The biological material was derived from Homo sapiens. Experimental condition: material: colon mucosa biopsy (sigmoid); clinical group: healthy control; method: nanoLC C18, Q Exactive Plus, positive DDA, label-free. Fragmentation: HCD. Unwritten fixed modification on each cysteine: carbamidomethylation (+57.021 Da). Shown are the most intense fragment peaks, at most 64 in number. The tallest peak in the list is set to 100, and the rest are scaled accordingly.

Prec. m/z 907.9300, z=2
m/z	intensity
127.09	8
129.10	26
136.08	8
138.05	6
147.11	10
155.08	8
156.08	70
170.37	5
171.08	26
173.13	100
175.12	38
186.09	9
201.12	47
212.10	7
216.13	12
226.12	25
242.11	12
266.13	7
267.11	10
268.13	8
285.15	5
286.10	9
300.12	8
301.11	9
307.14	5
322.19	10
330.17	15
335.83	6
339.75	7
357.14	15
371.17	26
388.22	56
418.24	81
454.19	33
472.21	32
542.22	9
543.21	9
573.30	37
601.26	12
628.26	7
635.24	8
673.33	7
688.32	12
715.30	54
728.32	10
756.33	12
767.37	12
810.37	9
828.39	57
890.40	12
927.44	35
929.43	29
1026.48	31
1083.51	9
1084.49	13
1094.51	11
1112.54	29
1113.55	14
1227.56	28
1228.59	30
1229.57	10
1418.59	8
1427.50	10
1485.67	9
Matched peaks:
m/z 156.08: y1
m/z 173.13: a2
m/z 186.09: internal-GQ
m/z 201.12: b2
m/z 266.13: y2-H2O
m/z 267.11: y2-NH3
m/z 285.15: internal-GQV
m/z 330.17: b3
m/z 371.17: y3
m/z 472.21: y4
m/z 601.26: y5
m/z 715.30: y6
m/z 810.37: y7-H2O
m/z 828.39: y7
m/z 927.44: y8
m/z 1094.51: y10-H2O
m/z 1112.54: y10
m/z 1227.56: y11
m/z 1485.67: y13
Call: TVETR(cit)DGQVINETSQH
Estimated confidence: 98%
Mods: citrullination on R5
Formula: C73H119N23O31
Monoisotopic mass: 1813.8442 Da
Precursor error: +0.7 ppm
Backbone bonds with an ion: 11 of 15
Protein match: Vimentin (VIM, P08670)
Position in protein: 446-461
Taxon: Homo sapiens
Precursor neutral mass: 1813.845 Da
Order taken from the database: T1-V2, T4-R5, G7-Q8, S14-Q15